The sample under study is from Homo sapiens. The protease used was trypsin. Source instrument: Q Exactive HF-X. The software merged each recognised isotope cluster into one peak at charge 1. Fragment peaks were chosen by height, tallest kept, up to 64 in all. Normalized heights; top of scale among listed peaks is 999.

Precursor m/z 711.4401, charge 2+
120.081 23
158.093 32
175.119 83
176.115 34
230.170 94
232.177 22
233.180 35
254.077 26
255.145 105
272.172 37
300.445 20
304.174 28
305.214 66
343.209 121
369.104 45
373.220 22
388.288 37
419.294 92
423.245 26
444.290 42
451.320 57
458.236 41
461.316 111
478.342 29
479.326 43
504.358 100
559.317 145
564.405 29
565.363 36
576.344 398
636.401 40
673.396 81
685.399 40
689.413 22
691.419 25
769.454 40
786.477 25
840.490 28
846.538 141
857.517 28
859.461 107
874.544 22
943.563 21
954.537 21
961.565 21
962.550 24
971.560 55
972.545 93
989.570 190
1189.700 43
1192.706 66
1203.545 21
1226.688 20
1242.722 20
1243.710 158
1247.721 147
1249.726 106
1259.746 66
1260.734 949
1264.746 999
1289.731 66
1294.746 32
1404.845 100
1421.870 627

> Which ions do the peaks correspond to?
451.320: y1, 565.363: y2, 636.401: y3, 846.538: y5, 961.565: y6, 461.316: b1, 576.344: b2, 673.396: b3, 786.477: b4, 857.517: b5, 971.560: b6, 943.563: y6-18, 559.317: b2-17, 769.454: b4-17, 840.490: b5-17, 954.537: b6-17, 1421.870: precursor, 305.214: cleaved tag

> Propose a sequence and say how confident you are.
* [TMTpro]-RDPLANK[TMTpro] (very strong)

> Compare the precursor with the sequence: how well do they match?
Expected m/z 711.4396; deviation +0.6 ppm.

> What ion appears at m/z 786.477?
m/z 786.477 = b4; the first 4 residues (RDPL), charge 1+.

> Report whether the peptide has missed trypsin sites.
1, after R1.

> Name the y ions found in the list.
y1, y2, y3, y5 and y6.